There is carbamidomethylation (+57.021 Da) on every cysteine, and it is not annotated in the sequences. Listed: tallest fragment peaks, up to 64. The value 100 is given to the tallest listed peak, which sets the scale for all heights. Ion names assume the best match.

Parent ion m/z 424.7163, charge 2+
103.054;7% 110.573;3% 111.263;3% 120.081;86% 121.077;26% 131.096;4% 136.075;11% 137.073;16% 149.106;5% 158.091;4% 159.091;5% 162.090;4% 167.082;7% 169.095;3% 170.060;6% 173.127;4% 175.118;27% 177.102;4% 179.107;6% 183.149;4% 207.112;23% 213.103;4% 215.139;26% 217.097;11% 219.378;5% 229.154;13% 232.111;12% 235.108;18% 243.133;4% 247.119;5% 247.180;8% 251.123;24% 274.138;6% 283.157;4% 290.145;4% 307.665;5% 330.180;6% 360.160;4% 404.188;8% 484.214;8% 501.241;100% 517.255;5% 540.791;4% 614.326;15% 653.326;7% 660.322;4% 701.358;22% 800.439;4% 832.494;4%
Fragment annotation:
* 175.12 = y1 +R
* 290.15 = y2 +D
* 404.19 = y3 +N
* 501.24 = y4 +P
* 251.12 = y4^2+
* 614.33 = y5 +I
* 307.67 = y5^2+
* 701.36 = y6 +S
* 235.11 = b2 +FS
* 158.09 = y1-NH3
* 484.21 = y4-NH3
* 217.10 = b2-H2O
* 330.18 = b3-H2O
* 207.11 = a2
* 120.08 = immonium F
Possible identities:
* FSIPNDR (almost certain, 99%)
Elemental formula: C37H57N11O12
Theoretical neutral mass: 847.4188 Da
Precursor mass error: -0.9 ppm
Matched intensity: 60%
Bond coverage: 6 of 6
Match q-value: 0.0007
Source protein: Plastid lipid-associated protein/fibrillin conserved domain-containing protein (LOC112292054, A0A2K1JBW0)
Residues: 338-344
Species: Physcomitrium patens
Precursor neutral mass: 847.418 Da
Stretches of unproven order: none

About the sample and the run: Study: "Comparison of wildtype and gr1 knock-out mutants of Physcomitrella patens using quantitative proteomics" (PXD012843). The biological source of the sample is Physcomitrium patens. Proteins were cut into peptides with trypsin. The fragmentation method was HCD, and the measurements were made on Q Exactive.